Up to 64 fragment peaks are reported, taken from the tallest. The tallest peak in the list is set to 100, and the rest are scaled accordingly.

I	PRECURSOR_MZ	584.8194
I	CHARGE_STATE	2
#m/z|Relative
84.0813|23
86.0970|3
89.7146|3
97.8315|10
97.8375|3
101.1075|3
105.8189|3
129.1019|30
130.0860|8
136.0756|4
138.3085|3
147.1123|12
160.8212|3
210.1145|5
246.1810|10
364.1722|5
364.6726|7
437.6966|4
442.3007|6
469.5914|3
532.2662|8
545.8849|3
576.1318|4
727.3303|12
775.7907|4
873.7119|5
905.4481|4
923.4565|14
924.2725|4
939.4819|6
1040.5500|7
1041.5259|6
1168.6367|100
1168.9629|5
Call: KTD[Carbamidomethyl]NPNPVVK, moderate
Precursor neutral mass: 1167.624 Da
Interpreted peaks: 84.08 = K-NH3 immonium | 101.11 = a1 | 129.10 = y1-H2O | 130.09 = y1-NH3 | 147.11 = y1 | 246.18 = y2 | 364.17 = b6++ | 442.30 = y4 | 727.33 = b6 | 905.45 = b8-H2O | 923.46 = b8 | 939.48 = y8 | 1040.55 = y9 | 1168.64 = precursor

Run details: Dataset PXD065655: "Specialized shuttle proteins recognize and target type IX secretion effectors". The sample under study is from Flavobacterium johnsoniae. Sample details: strain: CJ1827 (streptomycin-resistant derivative of ATCC 17061); material: cell lysate; medium: Casitone Yeast Extract (CYE); extract: anti-GFP co-immunoprecipitation after DSSO cross-linking. Proteins were digested with trypsin. Tandem mass spectra were obtained on Q Exactive Plus. Peaks come from MaxQuant's processed lists, in which most multiply charged fragments are given as 1+.